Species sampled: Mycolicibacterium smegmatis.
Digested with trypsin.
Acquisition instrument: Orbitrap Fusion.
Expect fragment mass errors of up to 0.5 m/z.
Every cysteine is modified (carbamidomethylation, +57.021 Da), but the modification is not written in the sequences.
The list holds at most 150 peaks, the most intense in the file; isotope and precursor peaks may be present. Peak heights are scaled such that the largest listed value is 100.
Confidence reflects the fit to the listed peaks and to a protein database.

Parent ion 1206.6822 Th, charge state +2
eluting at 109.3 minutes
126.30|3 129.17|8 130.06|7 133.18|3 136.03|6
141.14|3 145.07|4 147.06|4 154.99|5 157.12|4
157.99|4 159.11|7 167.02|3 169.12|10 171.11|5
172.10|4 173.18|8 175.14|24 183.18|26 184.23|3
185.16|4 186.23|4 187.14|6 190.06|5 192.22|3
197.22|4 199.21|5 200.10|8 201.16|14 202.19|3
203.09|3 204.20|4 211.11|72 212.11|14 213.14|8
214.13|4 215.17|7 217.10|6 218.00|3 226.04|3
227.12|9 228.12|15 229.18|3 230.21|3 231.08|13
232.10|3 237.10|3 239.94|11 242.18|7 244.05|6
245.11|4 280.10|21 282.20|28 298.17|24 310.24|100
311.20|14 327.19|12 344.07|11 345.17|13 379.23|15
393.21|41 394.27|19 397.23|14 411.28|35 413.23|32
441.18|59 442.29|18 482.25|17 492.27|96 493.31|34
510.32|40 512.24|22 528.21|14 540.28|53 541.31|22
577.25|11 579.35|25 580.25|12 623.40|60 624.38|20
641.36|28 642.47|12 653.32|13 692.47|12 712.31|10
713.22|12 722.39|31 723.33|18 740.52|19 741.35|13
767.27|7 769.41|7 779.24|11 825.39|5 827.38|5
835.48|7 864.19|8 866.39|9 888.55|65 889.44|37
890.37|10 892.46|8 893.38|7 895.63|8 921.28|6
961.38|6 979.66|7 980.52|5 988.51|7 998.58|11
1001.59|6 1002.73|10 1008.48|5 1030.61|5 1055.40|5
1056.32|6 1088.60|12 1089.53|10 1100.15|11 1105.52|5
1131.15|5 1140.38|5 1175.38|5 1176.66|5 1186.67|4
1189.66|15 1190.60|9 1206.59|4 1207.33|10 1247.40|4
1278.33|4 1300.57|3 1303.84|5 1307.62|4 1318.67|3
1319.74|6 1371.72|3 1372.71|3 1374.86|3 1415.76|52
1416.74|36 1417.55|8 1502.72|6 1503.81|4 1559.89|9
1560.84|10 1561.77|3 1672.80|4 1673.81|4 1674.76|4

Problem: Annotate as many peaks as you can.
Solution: 175.14 -> y1+ +R, 345.17 -> y3+ +AV, 492.27 -> y4+ +F, 579.35 -> y5+ +S, 692.47 -> y6+ +L, 888.55 -> y8+ +PV, 1001.59 -> y9+ +I, 1088.60 -> y10+ +S, 1189.66 -> y11+ +T, 1318.67 -> y12+ +E, 1415.76 -> y13+ +P, 1502.72 -> y14+ +S, 1559.89 -> y15+ +G, 201.16 -> b2+ +SL, 298.17 -> b3+ +P, 411.28 -> b4+ +L, 510.32 -> b5+ +V, 641.36 -> b6+ +M, 740.52 -> b7+ +V, 157.12 -> y1-H2O+, 327.19 -> y3-H2O+, 183.18 -> b2-H2O+, 280.10 -> b3-H2O+, 393.21 -> b4-H2O+, 623.40 -> b6-H2O+, 722.39 -> b7-H2O+, 835.48 -> b8-H2O+, 892.46 -> b9-H2O+, 979.66 -> b10-H2O+, 173.18 -> a2+, 482.25 -> a5+, 493.31 -> y4+ iso1, 580.25 -> y5+ iso1, 624.38 -> b6-H2O+ iso1, 642.47 -> b6+ iso1, 723.33 -> b7-H2O+ iso1, 889.44 -> y8+ iso1, 980.52 -> b10-H2O+ iso1, 1089.53 -> y10+ iso1, 1190.60 -> y11+ iso1, 1416.74 -> y13+ iso1, 1503.81 -> y14+ iso1, 1560.84 -> y15+ iso1

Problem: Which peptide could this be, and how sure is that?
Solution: SLPLVMVIGSPETSIPVLSFAVR
Estimated confidence: secure, 99%

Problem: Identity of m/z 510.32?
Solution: m/z 510.32 is assigned as b5+, that is, the first 5 residues (SLPLV), charge 1+.

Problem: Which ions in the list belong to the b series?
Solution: b2, b3, b4, b5, b6 and b7.